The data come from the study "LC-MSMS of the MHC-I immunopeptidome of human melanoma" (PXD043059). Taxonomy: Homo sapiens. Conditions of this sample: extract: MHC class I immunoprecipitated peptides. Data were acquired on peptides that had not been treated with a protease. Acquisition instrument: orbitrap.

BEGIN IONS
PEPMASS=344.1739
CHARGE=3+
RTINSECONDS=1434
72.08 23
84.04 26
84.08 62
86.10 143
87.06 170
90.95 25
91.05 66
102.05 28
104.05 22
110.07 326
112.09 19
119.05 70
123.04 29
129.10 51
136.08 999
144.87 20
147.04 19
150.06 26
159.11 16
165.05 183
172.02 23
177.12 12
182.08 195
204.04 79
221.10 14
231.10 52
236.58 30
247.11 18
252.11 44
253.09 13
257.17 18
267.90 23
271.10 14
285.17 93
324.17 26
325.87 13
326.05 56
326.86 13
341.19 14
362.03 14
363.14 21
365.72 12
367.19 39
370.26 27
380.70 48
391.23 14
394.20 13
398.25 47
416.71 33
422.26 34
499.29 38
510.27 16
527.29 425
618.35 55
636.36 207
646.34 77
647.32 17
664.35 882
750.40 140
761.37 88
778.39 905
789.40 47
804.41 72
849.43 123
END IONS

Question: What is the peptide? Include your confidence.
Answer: RQLEHNAY (near certain, 99%)

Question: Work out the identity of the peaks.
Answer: y1 = 182.08 | b2 = 285.17 | b3 = 398.25 | b4 = 527.29 | b5 = 664.35 | b6 = 778.39 | b7 = 849.43 | b4-NH3 = 510.27 | b5-H2O = 646.34 | b5-NH3 = 647.32 | b5-NH3^2 = 324.17 | b6-NH3 = 761.37 | b6-H2O^2 = 380.70 | b7-NH3^2 = 416.71 | a2 = 257.17 | a3 = 370.26 | a4 = 499.29 | a5 = 636.36 | a6 = 750.40 | internal HN = 252.11 | immonium E-H2O = 84.04 | immonium L/I = 86.10 | immonium N = 87.06 | immonium E = 102.05 | immonium H = 110.07 | immonium R-NH3 = 112.09 | immonium Y = 136.08

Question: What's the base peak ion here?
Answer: At m/z 136.08 the ion is immonium Y, which denotes the immonium ion of tyrosine.